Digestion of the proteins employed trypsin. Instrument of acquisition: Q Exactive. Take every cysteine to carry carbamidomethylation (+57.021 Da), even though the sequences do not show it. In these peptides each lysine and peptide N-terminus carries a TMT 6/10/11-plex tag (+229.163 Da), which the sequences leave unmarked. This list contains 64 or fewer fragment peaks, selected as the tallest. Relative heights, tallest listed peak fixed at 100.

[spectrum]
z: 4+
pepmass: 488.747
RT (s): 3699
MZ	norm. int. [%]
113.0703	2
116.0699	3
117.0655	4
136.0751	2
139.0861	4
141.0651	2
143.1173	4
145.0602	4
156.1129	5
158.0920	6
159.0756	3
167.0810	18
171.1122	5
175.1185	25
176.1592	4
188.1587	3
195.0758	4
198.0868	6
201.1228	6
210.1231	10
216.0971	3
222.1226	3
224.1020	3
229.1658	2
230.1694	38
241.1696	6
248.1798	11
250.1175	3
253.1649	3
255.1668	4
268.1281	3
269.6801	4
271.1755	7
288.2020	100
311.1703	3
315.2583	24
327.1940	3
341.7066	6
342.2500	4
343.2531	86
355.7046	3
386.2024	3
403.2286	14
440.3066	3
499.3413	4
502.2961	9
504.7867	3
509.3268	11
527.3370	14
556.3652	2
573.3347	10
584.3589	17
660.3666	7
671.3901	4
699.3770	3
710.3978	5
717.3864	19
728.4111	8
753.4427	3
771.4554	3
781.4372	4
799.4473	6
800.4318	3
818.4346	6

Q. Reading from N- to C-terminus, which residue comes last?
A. R, that is, arginine.

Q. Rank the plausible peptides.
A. LPSGSGAAS(+79.97)PTGSAVDIR [very high]

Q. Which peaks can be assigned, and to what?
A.
288.2020	y2
343.2531	b1
230.1694	tag ion
175.1185	y1
315.2583	a1
717.3864	y7
584.3589	b4
527.3370	b3
403.2286	y3
509.3268	b3-H2O
573.3347	y5
502.2961	y4
728.4111	b6
271.1755	y2-NH3
660.3666	y6
799.4473	b7
198.0868	SGA-H2O internal
818.4346	y8
158.0920	y1-NH3
171.1122	AV internal
710.3978	b6-H2O
145.0602	SG internal
143.1173	AV-CO internal
671.3901	b5
117.0655	SG-CO internal
781.4372	b7-H2O
499.3413	a3
771.4554	a7
699.3770	y7-H2O
386.2024	y3-NH3
159.0756	TG internal
440.3066	b2
216.0971	SGA internal
556.3652	a4
141.0651	TG-H2O internal

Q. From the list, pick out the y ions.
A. y1, y2, y3, y4, y5, y6, y7 and y8.